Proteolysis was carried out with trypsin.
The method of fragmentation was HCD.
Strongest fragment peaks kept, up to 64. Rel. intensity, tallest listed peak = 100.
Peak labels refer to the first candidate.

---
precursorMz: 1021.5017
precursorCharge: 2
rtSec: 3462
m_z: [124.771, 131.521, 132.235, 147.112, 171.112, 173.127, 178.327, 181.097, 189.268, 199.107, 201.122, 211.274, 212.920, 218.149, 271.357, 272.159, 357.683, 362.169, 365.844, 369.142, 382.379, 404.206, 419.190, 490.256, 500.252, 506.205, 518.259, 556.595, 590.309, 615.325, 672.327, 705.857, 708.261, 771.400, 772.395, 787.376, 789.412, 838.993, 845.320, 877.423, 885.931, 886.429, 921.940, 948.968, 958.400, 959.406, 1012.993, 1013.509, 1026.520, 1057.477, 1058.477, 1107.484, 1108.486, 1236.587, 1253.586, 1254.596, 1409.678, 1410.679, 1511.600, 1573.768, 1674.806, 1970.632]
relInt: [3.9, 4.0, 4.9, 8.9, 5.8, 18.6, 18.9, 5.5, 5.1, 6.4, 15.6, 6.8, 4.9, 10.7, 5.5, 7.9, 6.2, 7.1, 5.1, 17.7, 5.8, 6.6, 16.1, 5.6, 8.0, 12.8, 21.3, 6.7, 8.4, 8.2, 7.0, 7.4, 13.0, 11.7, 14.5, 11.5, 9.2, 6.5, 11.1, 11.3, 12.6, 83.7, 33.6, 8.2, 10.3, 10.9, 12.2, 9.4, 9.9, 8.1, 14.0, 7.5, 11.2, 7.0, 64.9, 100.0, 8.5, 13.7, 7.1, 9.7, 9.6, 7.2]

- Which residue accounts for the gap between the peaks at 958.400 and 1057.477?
  Between the peaks lies a gap of 99.077, matching valine (V), for which the residue mass is 99.068.

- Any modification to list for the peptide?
  Yes. To report: trioxidation on C17.

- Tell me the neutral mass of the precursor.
  Take the m/z, subtract 1.00728, multiply what remains by 2, and you get 2040.989 Da.

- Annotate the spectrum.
  147.11 (y1); 218.15 (y2); 369.14 (y3); 506.21 (y4); 708.26 (y6); 845.32 (y7); 958.40 (y8); 1057.48 (y9); 1253.59 (y11); 1409.68 (y13); 885.93 (y16^2+); 201.12 (b2); 272.16 (b3); 789.41 (b8); 877.42 (y16-NH3^2+); 672.33 (b7-H2O); 771.40 (b8-H2O); 173.13 (a2); 1012.99 (parent-NH3^2+); 362.17 (int PTY); 419.19 (int PTYG); 518.26 (int PTYGV); 959.41 (y8 isotope); 1254.60 (y11 isotope); 1410.68 (y13 isotope)

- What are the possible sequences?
  SIAPTYGVPVVLHSDHC(+47.98)AK - 0.90

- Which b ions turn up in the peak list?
  b2, b3 and b8.

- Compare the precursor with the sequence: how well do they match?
  Referenced to the computed m/z of 1021.5042, the error is -2.5 ppm.